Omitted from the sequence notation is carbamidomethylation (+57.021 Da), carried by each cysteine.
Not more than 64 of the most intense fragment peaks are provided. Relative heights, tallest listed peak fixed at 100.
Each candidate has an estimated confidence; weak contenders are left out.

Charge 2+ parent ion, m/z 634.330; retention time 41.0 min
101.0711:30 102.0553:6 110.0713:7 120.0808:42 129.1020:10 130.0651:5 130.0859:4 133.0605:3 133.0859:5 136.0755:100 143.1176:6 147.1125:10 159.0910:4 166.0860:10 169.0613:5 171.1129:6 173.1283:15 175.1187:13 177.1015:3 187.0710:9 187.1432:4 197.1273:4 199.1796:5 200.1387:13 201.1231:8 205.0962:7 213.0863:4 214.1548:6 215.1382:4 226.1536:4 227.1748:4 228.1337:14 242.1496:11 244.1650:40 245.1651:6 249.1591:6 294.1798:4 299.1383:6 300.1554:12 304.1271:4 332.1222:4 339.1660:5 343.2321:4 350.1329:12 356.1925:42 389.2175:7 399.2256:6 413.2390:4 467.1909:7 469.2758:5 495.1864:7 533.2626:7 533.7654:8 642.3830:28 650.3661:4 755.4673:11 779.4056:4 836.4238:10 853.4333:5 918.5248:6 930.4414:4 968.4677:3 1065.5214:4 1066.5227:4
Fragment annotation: 147.1125 -> y_1 +K; 244.1650 -> y_2 +P; 343.2321 -> y_3 +V; 642.3830 -> y_6 +GIE; 755.4673 -> y_7 +I; 918.5248 -> y_8 +Y; 187.0710 -> b_2 +EG; 350.1329 -> b_3 +Y; 129.1020 -> y_1-H2O; 130.0859 -> y_1-NH3; 226.1536 -> y_2-H2O; 169.0613 -> b_2-H2O; 332.1222 -> b_3-H2O; 495.1864 -> b_4-H2O; 102.0553 -> a_1; 300.1554 -> int GIE; 399.2256 -> int GIEV; 413.2390 -> int IGIE; 136.0755 -> Imm-Y
Likeliest peptide: EGYYIGIEVPK (confidence 0.99)
Elemental formula: C60H90N12O18 | Monoisotopic mass: 1266.6496 Da | Intensity explained: 43% | Cleavages seen: 7 of 10 | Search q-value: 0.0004 | Residues whose order the peaks leave open: E1-G2, G6-E8

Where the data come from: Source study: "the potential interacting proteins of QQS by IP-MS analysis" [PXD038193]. The biological source of the sample is Arabidopsis thaliana. Experimental condition: material: anthers; time: flower stage 12-15; genotype: QQS overexpression (35S:QQS-GFP); extract: anti-GFP immunoprecipitation. Digested with trypsin. Fragmentation was carried out by HCD, with LTQ as the instrument.